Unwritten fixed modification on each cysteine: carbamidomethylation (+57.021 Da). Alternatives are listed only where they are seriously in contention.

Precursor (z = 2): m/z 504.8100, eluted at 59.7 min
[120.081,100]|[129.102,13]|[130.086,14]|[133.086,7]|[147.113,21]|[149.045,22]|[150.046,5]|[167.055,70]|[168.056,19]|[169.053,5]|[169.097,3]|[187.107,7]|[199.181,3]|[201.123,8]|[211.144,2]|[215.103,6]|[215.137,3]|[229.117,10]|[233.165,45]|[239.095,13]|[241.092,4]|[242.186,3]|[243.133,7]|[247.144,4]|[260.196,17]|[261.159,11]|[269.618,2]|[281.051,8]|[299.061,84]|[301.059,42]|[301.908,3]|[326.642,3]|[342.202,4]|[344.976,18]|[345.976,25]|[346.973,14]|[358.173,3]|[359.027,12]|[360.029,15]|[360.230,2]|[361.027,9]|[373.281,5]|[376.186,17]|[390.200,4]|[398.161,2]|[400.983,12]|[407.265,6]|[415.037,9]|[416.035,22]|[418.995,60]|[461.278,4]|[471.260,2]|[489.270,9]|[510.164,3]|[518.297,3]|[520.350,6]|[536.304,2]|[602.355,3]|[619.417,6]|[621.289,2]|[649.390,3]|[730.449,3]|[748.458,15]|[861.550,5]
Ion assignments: 147.11 -> y1 +K | 260.20 -> y2 +L | 373.28 -> y3 +I | 520.35 -> y4 +F | 619.42 -> y5 +V | 748.46 -> y6 +E | 861.55 -> y7 +L | 261.16 -> b2 +FL | 390.20 -> b3 +E | 489.27 -> b4 +V | 129.10 -> y1-H2O | 130.09 -> y1-NH3 | 242.19 -> y2-H2O | 730.45 -> y6-H2O | 471.26 -> b4-H2O | 233.17 -> a2 | 461.28 -> a4 | 342.20 -> int(LEV) | 358.17 -> int(EVF-H2O) | 360.23 -> int(VFI) | 376.19 -> int(EVF) | 120.08 -> immonium F
Peptide: FLEVFILK
Confidence in the match: 0.99
Lower-ranked matches: none in contention
Chemical formula: C52H81N9O11 | Monoisotopic mass: 1007.6056 Da | Precursor error: -0.1 ppm | Explained intensity: 36% | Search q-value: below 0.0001 | Measured neutral mass: 1007.605 Da | Stretches of unproven order: none

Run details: Peptides were generated by digestion with trypsin. Measured on Q Exactive (HCD).